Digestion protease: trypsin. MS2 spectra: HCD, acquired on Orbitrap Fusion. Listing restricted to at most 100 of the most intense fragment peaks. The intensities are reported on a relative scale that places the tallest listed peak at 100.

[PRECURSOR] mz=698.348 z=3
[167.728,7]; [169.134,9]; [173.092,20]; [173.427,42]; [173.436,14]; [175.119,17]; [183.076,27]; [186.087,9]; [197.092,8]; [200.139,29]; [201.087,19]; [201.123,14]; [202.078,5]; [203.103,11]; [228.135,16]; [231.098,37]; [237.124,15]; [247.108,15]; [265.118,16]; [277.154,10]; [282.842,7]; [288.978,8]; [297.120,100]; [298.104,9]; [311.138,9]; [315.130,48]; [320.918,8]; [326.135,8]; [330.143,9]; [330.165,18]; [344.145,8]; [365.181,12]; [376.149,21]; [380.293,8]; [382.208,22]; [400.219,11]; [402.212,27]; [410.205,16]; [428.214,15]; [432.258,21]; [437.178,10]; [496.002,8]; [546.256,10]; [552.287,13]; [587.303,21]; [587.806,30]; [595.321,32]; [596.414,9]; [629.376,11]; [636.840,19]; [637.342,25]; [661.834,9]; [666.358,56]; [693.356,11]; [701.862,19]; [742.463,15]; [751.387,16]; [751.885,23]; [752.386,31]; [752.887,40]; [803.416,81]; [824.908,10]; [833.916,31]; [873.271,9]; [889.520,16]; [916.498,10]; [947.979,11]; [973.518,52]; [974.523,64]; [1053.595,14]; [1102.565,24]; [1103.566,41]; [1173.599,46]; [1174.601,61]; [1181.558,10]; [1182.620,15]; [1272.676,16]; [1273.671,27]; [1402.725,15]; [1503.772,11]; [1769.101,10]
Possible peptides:
1) EANLYTEVAEGIHAYGVTR (prob. 0.99)
Modifications: none
Theoretical neutral mass: 2092.0225 Da
Matched intensity: 68%
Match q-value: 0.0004
Protein match: Probable N-acetyl-gamma-glutamyl-phosphate reductase, chloroplastic (BVRB_014940, A0A0J8B4P4)
Species: Beta vulgaris
Fragment matches:
  175.119 y1
  432.258 y4
  595.321 y5
  666.358 y6
  803.416 y7
  402.212 y7²⁺
  916.498 y8
  973.518 y9
  1102.565 y10
  1173.599 y11
  587.303 y11²⁺
  1272.676 y12
  636.840 y12²⁺
  751.885 y14²⁺
  201.087 b2
  315.130 b3
  428.214 b4
  824.908 y15-NH3²⁺
  183.076 b2-H2O
  297.120 b3-H2O
  298.104 b3-NH3
  410.205 b4-H2O
  173.092 a2
  400.219 a4
  186.087 internal AN
  200.139 internal NL-CO
  201.123 internal VT
  203.103 internal TE-CO
  228.135 internal NL
  231.098 internal TE
  237.124 internal YT-CO
  247.108 internal YT-H2O
  265.118 internal YT
  277.154 internal LY
  330.165 internal TEV
  587.806 y11²⁺+i
  637.342 y12²⁺+i
  752.386 y14²⁺+i
  752.887 y14²⁺+2i
  974.523 y9+i
  1174.601 y11+i